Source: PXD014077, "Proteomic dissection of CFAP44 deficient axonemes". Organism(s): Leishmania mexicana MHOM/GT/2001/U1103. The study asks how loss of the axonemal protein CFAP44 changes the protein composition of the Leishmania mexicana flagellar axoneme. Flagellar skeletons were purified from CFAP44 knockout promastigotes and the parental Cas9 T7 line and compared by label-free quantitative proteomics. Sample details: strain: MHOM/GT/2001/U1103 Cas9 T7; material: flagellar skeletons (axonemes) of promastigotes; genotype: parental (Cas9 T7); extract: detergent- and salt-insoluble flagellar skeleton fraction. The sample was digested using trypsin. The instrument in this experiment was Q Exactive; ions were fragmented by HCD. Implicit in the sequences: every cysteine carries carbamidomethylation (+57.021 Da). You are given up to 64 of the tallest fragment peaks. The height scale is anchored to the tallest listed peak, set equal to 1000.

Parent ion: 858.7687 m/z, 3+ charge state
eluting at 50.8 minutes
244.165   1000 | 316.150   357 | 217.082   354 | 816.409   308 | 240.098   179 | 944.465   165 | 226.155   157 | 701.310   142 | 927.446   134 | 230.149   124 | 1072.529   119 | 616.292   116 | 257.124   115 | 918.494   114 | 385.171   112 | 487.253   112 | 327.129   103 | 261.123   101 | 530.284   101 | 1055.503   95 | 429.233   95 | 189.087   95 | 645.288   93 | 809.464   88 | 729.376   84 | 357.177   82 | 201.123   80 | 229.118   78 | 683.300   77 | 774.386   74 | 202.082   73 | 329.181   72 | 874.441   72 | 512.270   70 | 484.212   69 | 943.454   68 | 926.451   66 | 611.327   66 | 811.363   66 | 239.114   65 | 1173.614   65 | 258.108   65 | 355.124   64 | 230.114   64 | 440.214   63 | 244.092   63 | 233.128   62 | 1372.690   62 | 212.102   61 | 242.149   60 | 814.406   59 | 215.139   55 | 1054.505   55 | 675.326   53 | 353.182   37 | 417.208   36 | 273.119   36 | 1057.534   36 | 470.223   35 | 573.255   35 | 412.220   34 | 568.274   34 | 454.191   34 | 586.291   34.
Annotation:
a2	189.087
internal SL	201.123
internal LT	215.139
b2	217.082
y2-H2O	226.155
internal EQ-CO	230.114
internal TK	230.149
internal PY-CO	233.128
internal EQ-H2O	240.098
internal LQ	242.149
internal QD	244.092
y2	244.165
internal QQ	257.124
internal EQ	258.108
internal PY	261.123
b3	316.150
internal SLQ	329.181
internal PSAE	385.171
b4	429.233
y4-NH3	470.223
y4	487.253
b5-H2O	512.270
b5	530.284
y5	616.292
internal PYPSAE	645.288
y6	729.376
y7	816.409
b8	918.494
y8-H2O	926.451
y8-NH3	927.446
y8	944.465
y9-H2O	1054.505
y9-NH3	1055.503
y9	1072.529
b11	1173.614
First choice: TDVLTKPYPSAESLQQSLEQDPK
Confidence: confident, 99%
Modifications: none | Precursor error: -0.7 ppm | Share of listed intensity explained: 73% | Bonds covered: 13 of 22 | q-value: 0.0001 | Taxon: Leishmania mexicana